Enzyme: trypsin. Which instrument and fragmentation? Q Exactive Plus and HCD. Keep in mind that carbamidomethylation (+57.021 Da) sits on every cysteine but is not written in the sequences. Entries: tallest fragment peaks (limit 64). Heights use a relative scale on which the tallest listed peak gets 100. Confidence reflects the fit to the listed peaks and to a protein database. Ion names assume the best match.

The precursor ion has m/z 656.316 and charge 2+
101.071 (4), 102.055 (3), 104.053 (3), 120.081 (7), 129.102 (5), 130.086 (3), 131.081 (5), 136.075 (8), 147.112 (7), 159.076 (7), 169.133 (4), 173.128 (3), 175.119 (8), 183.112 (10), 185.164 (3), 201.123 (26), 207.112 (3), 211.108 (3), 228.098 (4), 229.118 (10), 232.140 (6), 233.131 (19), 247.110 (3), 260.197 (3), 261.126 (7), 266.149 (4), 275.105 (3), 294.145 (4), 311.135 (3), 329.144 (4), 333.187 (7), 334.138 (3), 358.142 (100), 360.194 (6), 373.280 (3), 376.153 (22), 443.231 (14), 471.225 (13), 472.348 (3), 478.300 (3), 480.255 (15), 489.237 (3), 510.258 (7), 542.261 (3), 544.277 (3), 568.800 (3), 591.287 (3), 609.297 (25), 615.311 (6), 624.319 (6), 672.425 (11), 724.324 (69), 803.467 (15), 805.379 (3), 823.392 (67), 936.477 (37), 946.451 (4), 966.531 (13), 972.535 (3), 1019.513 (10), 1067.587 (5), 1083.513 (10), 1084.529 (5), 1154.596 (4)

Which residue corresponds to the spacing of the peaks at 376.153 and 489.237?
Gap: 113.084 | Match: leucine or isoleucine (L/I) | Residue mass: 113.084

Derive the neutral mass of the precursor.
1310.617 Da [(m/z − 1.00728) × 2].

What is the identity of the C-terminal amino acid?
That is arginine (R).

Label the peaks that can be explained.
358.142 (b3-18), 724.324 (y6), 823.392 (y7), 936.477 (y8), 201.123 (a2), 609.297 (y5), 376.153 (b3), 233.131 (M[Oxidation]I-28 internal), 480.255 (y4), 471.225 (b4-18), 1083.513 (y9), 229.118 (b2), 1019.513 (y9-64), 175.119 (y1), 333.187 (y3), 159.076 (TG internal), 510.258 (y9-64^2), 120.081 (Imm-F), 261.126 (M[Oxidation]I internal), 232.140 (y2), 360.194 (VM[Oxidation]I internal), 624.319 (prec-64^2), 131.081 (TG-28 internal), 489.237 (b4), 542.261 (y9^2), 211.108 (b2-18), 591.287 (y5-18), 102.055 (a1), 247.110 (VM[Oxidation] internal), 104.053 (Imm-M), 805.379 (y7-18)

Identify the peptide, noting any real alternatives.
{"EVM[Oxidation]IVDEFTGR": "99%"}